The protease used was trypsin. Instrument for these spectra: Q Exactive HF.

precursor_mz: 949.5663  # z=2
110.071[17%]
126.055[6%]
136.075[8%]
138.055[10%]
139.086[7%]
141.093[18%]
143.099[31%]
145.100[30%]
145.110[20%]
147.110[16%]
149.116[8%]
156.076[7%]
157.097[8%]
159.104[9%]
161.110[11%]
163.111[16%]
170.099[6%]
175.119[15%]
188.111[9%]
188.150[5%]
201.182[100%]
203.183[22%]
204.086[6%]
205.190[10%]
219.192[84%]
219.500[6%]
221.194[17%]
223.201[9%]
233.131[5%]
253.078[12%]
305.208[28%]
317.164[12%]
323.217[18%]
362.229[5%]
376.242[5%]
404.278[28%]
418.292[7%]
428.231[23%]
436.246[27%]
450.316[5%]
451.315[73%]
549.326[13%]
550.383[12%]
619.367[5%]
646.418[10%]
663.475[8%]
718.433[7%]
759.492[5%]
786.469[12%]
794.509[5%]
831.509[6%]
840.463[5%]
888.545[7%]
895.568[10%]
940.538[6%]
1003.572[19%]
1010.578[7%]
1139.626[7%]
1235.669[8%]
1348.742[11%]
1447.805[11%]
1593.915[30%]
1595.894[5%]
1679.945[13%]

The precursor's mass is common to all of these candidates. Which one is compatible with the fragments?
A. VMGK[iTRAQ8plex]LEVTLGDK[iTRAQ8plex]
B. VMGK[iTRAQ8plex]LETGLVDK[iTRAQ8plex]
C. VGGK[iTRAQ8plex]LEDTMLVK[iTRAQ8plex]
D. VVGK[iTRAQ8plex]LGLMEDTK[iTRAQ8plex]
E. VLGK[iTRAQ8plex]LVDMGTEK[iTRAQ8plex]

Answer: C (VGGK[iTRAQ8plex]LEDTMLVK[iTRAQ8plex]).

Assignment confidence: almost certain
Explained peaks: 139.09 -> b2-H2O, 157.10 -> b2, 451.32 -> y1, 550.38 -> y2, 646.42 -> b4, 663.48 -> y3, 759.49 -> b5, 794.51 -> y4, 888.55 -> b6, 895.57 -> y5, 1003.57 -> b7, 1010.58 -> y6, 1139.63 -> y7, 1235.67 -> b9, 1348.74 -> b10, 1447.81 -> b11